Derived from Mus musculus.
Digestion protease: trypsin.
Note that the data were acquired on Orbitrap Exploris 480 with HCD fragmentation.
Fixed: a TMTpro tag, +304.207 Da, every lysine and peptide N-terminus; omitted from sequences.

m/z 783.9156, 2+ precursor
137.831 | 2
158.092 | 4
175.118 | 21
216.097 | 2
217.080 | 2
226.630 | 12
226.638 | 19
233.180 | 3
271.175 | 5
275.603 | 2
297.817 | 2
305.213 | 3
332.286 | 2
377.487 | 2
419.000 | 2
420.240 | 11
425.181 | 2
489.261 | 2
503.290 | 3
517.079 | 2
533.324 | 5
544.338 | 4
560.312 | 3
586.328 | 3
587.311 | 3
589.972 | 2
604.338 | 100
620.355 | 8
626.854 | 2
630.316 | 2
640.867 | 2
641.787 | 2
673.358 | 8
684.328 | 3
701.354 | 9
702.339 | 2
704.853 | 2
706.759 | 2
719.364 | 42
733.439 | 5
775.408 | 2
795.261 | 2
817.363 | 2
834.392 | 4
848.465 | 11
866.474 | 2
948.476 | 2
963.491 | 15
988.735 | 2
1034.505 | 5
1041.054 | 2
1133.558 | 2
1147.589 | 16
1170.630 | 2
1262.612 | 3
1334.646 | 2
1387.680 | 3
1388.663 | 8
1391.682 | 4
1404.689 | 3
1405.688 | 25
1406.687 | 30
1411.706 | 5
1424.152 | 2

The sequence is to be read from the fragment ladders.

A precursor at m/z 783.9156 with charge 2+ means a neutral mass of 1565.817 Da.

y series, C-terminal residue first, counted from water plus a proton (19.018):
y1 175.118: +156.100 = R
y? 503.290: +328.172 = an open gap
y? 604.338: +101.048 = T
y? 719.364: +115.026 = D
y? 834.392: +115.028 = D
y? 1034.505: +200.113 = a gap that fits L/I + S, or T + V (order open)
y? 1147.589: +113.084 = L/I
Intact peptide (MH+) less the final y ion: 419.23 = D with the terminal +304.21

For the b series, read from the N-terminus and start from a proton (1.007):
b1 420.240: +419.233 = D with the terminal +304.21
b2 533.324: +113.084 = L/I
b3 620.355: +87.031 = S
b4 733.439: +113.084 = L/I
b5 848.465: +115.026 = D
b6 963.491: +115.026 = D

Partial sequence: DLSLDDT{328.172}R. L = Leu or Ile.

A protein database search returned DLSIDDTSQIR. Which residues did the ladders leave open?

328.172: SQI, 328.175 by calculation
Its calculated mass is 1565.822 Da, and the precursor gives 1565.817.

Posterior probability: 99%
Peaks accounted for: 175.118 = y1, 503.290 = y4, 604.338 = y5, 719.364 = y6, 834.392 = y7, 1034.505 = y9, 1147.589 = y10, 420.240 = b1, 533.324 = b2, 620.355 = b3, 733.439 = b4, 848.465 = b5, 963.491 = b6, 158.092 = y1-NH3, 271.175 = y2-NH3, 586.328 = y5-H2O, 587.311 = y5-NH3, 701.354 = y6-H2O, 702.339 = y6-NH3, 817.363 = y7-NH3, 1133.558 = b8-H2O, 1262.612 = b9-NH3, 775.408 = parent-NH3^2+, 216.097 = internal-SQ, 217.080 = internal-DT, 305.213 = tag ion